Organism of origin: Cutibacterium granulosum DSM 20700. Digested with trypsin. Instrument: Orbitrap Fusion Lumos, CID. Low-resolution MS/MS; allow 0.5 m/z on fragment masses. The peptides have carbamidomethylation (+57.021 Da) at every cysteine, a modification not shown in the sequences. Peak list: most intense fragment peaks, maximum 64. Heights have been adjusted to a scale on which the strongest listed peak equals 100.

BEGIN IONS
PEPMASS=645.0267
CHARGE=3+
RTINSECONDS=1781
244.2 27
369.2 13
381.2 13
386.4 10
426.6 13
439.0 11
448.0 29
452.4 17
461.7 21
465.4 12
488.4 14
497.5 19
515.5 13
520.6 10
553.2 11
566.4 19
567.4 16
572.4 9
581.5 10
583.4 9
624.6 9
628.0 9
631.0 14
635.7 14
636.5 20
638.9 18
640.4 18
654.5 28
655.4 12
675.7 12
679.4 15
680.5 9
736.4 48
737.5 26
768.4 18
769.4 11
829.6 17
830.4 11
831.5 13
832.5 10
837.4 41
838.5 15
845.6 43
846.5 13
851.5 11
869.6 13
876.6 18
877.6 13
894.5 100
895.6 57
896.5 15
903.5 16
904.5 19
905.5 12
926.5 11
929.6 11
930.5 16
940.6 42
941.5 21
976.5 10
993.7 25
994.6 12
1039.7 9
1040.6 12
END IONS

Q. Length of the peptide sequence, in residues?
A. The peptide is 20 residues long.

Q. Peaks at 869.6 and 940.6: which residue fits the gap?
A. Observed difference: 71.0. Matching residue: alanine (A). Residue mass: 71.0.

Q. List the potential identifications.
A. ARELAIGGTAVGTGLNAHPK
Match confidence: 0.99
Lower-ranked matches: none

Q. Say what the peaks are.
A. 894.5 [y9+], 895.6 [y9+ isotope], 736.4 [y7+], 845.6 [b18++], 940.6 [b10+], 837.4 [y8+], 448.0 [y9++], 654.5 [b6+], 244.2 [y2+], 737.5 [y7+ isotope], 993.7 [y10+], 941.5 [b10+ isotope], 497.5 [y10++], 566.4 [y5+], 640.4 [y14++], 452.4 [y4+], 679.4 [y6+], 838.5 [y8+ isotope], 869.6 [b9+], 381.2 [y3+], 994.6 [y10+ isotope], 655.4 [b6+ isotope], 520.6 [b11++], 1039.7 [b11+], 583.4 [y12++], 628.0 [b14++]

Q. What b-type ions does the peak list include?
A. b6, b9, b10, b11, b14 and b18.

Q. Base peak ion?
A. m/z 894.5 is y9+: the last 9 residues (GTGLNAHPK), charge 1+.

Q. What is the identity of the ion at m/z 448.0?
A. The identity of the m/z 448.0 peak is y9++: the last 9 residues (GTGLNAHPK), charge 2+.

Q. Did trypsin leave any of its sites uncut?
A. 1 missed, following R2.